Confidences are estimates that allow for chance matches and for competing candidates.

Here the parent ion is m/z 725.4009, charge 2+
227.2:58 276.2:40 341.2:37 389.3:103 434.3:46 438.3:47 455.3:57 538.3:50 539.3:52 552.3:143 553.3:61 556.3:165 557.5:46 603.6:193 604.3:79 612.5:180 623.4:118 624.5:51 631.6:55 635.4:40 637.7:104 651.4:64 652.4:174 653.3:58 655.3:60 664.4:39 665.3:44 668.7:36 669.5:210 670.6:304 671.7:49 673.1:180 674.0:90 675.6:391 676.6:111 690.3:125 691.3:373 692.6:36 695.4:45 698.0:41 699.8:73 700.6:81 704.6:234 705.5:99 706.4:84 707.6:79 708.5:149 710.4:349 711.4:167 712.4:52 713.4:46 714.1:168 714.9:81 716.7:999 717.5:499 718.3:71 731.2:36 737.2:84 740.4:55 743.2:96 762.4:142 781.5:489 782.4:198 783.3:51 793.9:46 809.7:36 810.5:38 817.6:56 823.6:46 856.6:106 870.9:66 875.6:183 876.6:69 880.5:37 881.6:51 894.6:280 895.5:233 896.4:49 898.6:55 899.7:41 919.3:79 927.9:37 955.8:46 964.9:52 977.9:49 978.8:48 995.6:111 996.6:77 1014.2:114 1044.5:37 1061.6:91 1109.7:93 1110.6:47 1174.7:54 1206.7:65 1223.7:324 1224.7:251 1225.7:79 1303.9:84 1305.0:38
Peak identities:
y2+ +EK 276.2
y3+ +L 389.3
y4+ +Y 552.3
y5+ +A 623.4
y6+ +S 710.4
y7+ +A 781.5
y8+ +L 894.6
y9+ +T 995.6
y10+ +N 1109.7
y11+ +N 1223.7
y11++ 612.5
b2+ +II 227.2
b3+ +N 341.2
b4+ +N 455.3
b5+ +T 556.3
b6+ +L 669.5
b9+ +ASA 898.6
b10+ +Y 1061.6
b11+ +L 1174.7
b12+ +E 1303.9
y11-NH3+ 1206.7
b4-NH3+ 438.3
b5-H2O+ 538.3
b5-NH3+ 539.3
b6-H2O+ 651.4
b6-NH3+ 652.4
b8-NH3+ 810.5
b9-H2O+ 880.5
b9-NH3+ 881.6
prec-H2O++ 716.7
y4+ M+1 553.3
b5+ M+1 557.5
y5+ M+1 624.5
b6-NH3+ M+1 653.3
y6+ M+1 711.4
y7+ M+1 782.4
b9+ M+1 899.7
y9+ M+1 996.6
y10+ M+1 1110.6
y11+ M+1 1224.7
b12+ M+1 1305.0
Suggested sequence: IINNTLASAYLEK
Reliability: 0.99
Monoisotopic mass: 1448.7875 Da
Intensity explained: 48%
Bonds covered: 11 of 12
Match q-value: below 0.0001

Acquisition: The sample derives from Eubacterium limosum. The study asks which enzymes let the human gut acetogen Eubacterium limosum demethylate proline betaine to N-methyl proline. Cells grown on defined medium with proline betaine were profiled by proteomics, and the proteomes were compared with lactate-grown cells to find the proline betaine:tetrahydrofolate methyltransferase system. The sample: strain: ATCC 8486; material: cells; medium: defined medium with 50 mM proline betaine; treatment: growth substrate proline betaine. Enzymatic digestion was performed using trypsin. These spectra were measured on Orbitrap Fusion. Low-resolution MS/MS; allow 0.5 m/z on fragment masses.